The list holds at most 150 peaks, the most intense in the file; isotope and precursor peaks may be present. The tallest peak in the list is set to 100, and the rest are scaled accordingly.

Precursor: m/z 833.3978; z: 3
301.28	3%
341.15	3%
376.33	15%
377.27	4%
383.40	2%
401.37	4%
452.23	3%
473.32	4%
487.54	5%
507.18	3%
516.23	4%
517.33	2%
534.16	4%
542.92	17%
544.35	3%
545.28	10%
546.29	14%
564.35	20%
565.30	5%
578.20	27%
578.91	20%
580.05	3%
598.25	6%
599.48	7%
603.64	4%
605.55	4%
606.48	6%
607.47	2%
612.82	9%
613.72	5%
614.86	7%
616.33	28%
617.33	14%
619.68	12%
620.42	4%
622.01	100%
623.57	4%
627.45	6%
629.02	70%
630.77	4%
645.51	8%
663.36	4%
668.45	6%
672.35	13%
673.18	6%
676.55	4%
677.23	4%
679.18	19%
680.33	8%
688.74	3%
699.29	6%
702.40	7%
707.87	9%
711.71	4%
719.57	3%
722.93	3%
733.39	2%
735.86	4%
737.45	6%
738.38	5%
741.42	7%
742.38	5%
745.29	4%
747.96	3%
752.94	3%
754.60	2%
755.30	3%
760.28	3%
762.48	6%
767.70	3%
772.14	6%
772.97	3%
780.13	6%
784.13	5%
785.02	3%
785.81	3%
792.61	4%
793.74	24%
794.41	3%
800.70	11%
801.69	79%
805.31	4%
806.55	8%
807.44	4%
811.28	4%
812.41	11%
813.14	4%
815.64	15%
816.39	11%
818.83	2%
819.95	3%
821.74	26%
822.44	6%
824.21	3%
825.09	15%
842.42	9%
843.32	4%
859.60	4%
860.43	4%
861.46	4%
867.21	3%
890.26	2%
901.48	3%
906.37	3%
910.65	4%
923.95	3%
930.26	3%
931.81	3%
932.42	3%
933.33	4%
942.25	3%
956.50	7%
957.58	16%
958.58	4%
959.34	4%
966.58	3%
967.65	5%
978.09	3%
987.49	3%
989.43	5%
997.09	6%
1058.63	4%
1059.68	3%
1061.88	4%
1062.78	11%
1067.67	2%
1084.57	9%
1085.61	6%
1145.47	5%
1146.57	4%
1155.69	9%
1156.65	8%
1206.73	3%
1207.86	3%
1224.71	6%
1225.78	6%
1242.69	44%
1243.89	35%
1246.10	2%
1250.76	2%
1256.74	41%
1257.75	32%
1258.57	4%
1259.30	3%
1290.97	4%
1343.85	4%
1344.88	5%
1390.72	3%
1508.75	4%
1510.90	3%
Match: [TMT6plex]-EGEAPDQQATPSTDYDGMK[TMT6plex]
Estimated confidence: almost certain, 99%
Competing matches: nothing close
PTMs: a TMT 6/10/11-plex tag on the N-terminus and a TMT 6/10/11-plex tag on K19; Elemental formula: C99[13C]8H166N24[15N]2O40S; Calculated mass: 2497.1684 Da; Backbone bonds with an ion: 12 of 18; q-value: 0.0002; Protein: Uncharacterized protein (PAPYR_4337, A0ABQ8UMB5); Protein's organism: Paratrimastix pyriformis
Fragment annotation: 376.33 y1+ | 377.27 y1+ M+1 | 542.92 b8++ | 545.28 b3+ | 546.29 y3-H2O+ | 564.35 y3+ | 565.30 y3+ M+1 | 578.20 b9++ | 612.82 y9-H2O++ | 616.33 b4+ | 617.33 b4+ M+1 | 622.01 y9++ | 629.02 b10++ | 672.35 y10++ | 679.18 y4+ | 680.33 y4+ M+1 | 707.87 y11++ | 842.42 y5+ | 843.32 y5+ M+1 | 956.50 b7+ | 957.58 y6+ | 958.58 y6+ M+1 | 1058.63 y7+ | 1084.57 b8+ | 1085.61 b8+ M+1 | 1155.69 b9+ | 1156.65 b9+ M+1 | 1242.69 y9+ | 1256.74 b10+ | 1257.75 b10+ M+1

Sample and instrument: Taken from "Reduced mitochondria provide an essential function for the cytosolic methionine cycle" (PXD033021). Sample organism: Paratrimastix pyriformis. Sample details: material: cells; tmt channels: differential centrifugation subcellular fractions (LOPIT). The enzyme used for digestion was trypsin. Fragmentation: CID; instrument: Orbitrap Fusion. The fragment scans are low resolution (about ±0.5 m/z).